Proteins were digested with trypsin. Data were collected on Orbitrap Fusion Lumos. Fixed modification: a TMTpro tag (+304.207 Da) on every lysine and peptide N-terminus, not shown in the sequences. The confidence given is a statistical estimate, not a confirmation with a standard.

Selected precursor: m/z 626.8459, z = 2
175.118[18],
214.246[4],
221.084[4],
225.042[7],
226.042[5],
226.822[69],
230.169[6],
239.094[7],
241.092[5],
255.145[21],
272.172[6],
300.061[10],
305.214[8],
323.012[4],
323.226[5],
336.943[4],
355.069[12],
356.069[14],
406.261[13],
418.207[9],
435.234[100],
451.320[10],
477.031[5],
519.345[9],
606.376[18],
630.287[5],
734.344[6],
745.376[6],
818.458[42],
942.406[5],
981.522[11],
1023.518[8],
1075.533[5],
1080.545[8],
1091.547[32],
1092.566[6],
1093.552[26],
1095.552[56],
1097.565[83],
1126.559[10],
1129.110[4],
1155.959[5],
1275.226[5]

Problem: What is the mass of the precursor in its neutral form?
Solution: In daltons, 1251.677, from (m/z − 1.00728) × 2.

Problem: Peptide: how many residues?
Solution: The peptide is 8 residues long.

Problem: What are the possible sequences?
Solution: TLSPDYPR (prob. 99%)

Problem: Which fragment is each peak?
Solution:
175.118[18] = y1,
214.246[4] = unknown,
221.084[4] = unknown,
225.042[7] = unknown,
226.042[5] = unknown,
226.822[69] = unknown,
230.169[6] = unknown,
239.094[7] = unknown,
241.092[5] = unknown,
255.145[21] = y2-NH3,
272.172[6] = y2,
300.061[10] = unknown,
305.214[8] = tag ion,
323.012[4] = unknown,
323.226[5] = unknown,
336.943[4] = unknown,
355.069[12] = unknown,
356.069[14] = unknown,
406.261[13] = b1,
418.207[9] = y3-NH3,
435.234[100] = y3,
451.320[10] = unknown,
477.031[5] = unknown,
519.345[9] = b2,
606.376[18] = b3,
630.287[5] = y5-NH3,
734.344[6] = y6,
745.376[6] = unknown,
818.458[42] = b5,
942.406[5] = unknown,
981.522[11] = b6,
1023.518[8] = unknown,
1075.533[5] = unknown,
1080.545[8] = unknown,
1091.547[32] = unknown,
1092.566[6] = unknown,
1093.552[26] = unknown,
1095.552[56] = unknown,
1097.565[83] = unknown,
1126.559[10] = unknown,
1129.110[4] = unknown,
1155.959[5] = unknown,
1275.226[5] = unknown

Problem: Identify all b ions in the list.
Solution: b1, b2, b3, b5 and b6.

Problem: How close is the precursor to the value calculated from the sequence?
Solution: Against the calculated m/z of 626.8465, the error is -0.9 ppm.

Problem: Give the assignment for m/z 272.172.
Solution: That peak, m/z 272.172, is y2: the last 2 residues (PR), charge 1+.

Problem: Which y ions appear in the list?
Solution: y1, y2, y3 and y6.